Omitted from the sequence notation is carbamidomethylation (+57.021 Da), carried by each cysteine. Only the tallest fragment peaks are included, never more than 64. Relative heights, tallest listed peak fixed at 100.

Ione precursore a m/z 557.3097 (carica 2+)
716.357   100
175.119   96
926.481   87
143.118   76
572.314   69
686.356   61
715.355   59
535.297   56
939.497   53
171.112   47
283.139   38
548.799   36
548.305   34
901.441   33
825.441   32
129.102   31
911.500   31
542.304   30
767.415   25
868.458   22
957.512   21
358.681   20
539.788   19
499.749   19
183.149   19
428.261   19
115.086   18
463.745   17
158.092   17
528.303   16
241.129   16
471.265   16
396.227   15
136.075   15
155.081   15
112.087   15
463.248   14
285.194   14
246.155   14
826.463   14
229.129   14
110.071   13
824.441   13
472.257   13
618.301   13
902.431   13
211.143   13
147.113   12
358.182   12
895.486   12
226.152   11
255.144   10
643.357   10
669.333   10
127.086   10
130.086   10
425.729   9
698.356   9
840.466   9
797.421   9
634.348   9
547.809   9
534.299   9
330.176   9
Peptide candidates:
1) AVTRNPQTAR (0.99)
Modified residues: none
Formula: C45H80N18O15
Theoretical neutral mass: 1112.6051 Da
Share of listed intensity explained: 53%
Cleavages seen: 6 of 9
Neutral mass: 1112.605 Da
Specificity: one end was not made by the enzyme
Matched peaks:
imm R-NH3: 112.087
a(2): 143.118
y(1)-NH3: 158.092
b(2): 171.112
y(1): 175.119
y(2)-NH3: 229.129
y(2): 246.155
y(3)-NH3: 330.176
b(8)-H2O 2+: 425.729
b(4): 428.261
y(8)-H2O 2+: 463.248
y(8)-NH3 2+: 463.745
VTRN internal: 471.265
y(8) 2+: 472.257
b(5): 542.304
precursor-H2O 2+: 548.305
precursor-NH3 2+: 548.799
y(5): 572.314
y(6)-NH3: 669.333
y(6): 686.356
b(7): 767.415
y(7)-H2O: 824.441
a(8): 840.466
b(8): 868.458
a(9): 911.500
y(8)-NH3: 926.481
b(9): 939.497

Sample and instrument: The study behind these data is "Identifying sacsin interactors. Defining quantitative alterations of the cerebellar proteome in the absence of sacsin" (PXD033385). The study's record names Homo sapiens and Mus musculus. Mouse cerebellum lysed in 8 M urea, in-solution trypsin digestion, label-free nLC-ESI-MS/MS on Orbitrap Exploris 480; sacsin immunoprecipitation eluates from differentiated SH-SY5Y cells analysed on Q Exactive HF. The peptides result from digestion with trypsin. How were the ions fragmented? By HCD.